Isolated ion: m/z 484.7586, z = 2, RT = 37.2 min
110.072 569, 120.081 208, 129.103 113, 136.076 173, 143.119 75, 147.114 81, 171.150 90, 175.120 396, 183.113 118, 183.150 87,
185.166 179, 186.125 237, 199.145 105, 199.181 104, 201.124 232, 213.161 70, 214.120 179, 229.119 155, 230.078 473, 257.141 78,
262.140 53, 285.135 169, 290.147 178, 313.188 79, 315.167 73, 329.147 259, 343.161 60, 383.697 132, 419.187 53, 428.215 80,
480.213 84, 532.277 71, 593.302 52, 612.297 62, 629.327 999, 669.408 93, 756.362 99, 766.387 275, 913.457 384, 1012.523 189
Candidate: VLYLSMDK
Estimated confidence: 90%
Calculated mass: 967.5049 Da
Intensity explained: 13%
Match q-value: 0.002
What each peak is:
129.103: y1-H2O
136.076: imm(Y)
147.114: y1
185.166: a2
213.161: b2
262.140: y2
480.213: y4
593.302: y5
756.362: y6
Looks chimeric with: IDNVVFHPIEDR, charge 3, m/z 485.25; its peaks: y1 175.120, b2 229.119, y2 290.147, b3 343.161, y3 419.187, y4 532.277, y5 629.327, y6 766.387, y7 913.457, y8 1012.523

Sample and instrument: Proteolysis: trypsin. Fragmentation technique: HCD.